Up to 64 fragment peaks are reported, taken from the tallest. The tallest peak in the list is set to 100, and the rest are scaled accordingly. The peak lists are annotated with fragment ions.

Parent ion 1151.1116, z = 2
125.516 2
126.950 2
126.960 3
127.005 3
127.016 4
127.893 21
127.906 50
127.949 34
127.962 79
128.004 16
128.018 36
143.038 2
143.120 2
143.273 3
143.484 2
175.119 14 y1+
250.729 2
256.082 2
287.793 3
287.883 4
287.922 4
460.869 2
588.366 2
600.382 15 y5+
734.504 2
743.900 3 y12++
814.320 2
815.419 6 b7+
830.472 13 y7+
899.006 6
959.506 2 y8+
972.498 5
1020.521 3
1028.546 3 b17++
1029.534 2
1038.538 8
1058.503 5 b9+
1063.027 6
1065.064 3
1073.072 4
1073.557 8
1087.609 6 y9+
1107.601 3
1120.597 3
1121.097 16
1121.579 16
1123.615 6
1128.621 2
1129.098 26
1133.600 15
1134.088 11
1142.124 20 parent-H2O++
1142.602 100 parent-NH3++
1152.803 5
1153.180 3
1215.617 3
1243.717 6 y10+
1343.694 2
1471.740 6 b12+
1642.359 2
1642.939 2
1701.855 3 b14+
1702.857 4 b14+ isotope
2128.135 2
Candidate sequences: {"KVQTTQENERKETELQIAR": 0.90}
Modified residues: none
Molecular formula: C95H165N31O35
Calculated mass: 2300.2084 Da
Error: +0.1 ppm
Bonds covered: 8 of 18
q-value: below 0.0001
Observed mass: 2300.209 Da
Order taken from the database: K1-E7, N8-E9, T13-E14, L15-I17

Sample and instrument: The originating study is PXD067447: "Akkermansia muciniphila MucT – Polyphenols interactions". Taxonomy: Akkermansia muciniphila ATCC BAA-835. Experimental condition: strain: MucT (ATCC BAA-835); material: cells; medium: basal medium; treatment: vehicle control; time: 21 h. Digestion was done with trypsin. Instrument = Orbitrap Exploris 480; fragmentation = HCD.